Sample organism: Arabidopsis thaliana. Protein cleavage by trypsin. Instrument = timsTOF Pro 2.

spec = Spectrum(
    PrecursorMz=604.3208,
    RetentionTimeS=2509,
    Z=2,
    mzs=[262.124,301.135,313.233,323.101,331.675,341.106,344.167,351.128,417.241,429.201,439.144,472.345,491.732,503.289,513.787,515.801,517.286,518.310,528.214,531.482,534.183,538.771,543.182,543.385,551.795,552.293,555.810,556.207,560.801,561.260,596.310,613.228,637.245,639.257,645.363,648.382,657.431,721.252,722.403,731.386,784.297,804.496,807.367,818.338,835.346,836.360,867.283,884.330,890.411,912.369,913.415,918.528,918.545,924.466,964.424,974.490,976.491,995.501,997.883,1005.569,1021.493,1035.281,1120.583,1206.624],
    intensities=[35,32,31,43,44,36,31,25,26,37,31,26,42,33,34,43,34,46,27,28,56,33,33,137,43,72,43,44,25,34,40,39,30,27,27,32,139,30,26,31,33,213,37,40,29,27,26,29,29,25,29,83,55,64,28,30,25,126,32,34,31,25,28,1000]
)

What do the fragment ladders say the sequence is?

With a charge of 2+, the precursor at m/z 604.3208 amounts to 1206.627 Da as a neutral molecule.

y series | from C-terminus | start H2O + H+ (19.018):
y ion 472.345: +453.327 = a gap, not read here
y ion 543.385: +71.040 = A
y ion 657.431: +114.046 = N
y ion 804.496: +147.065 = F
y ion 918.545: +114.049 = N
y ion 1005.569: +87.024 = S
y ion 1120.583: +115.014 = a mass that would fit D
Last y -> MH+ (whole peptide): 87.05 = S

These steps get as far as S{115.014}SNFNA{453.327}, leaving the gaps open.

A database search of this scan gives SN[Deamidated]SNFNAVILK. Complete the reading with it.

N[Deamidated] weighs 115.027, for the gap of 115.014.
VILK weighs 453.332, for the gap of 453.327.
Whole peptide: calculated 1206.624 Da, measured 1206.627.

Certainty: very strong, 99%
What each peak is: 472.345 [y4]; 543.385 [y5]; 657.431 [y6]; 804.496 [y7]; 918.545 [y8]; 1005.569 [y9]; 503.289 [y9++]; 1120.583 [y10]; 560.801 [y10++]; 835.346 [b8]; 551.795 [y10-H2O++]; 552.293 [y10-NH3++]; 534.183 [b5-NH3]; 818.338 [b8-NH3]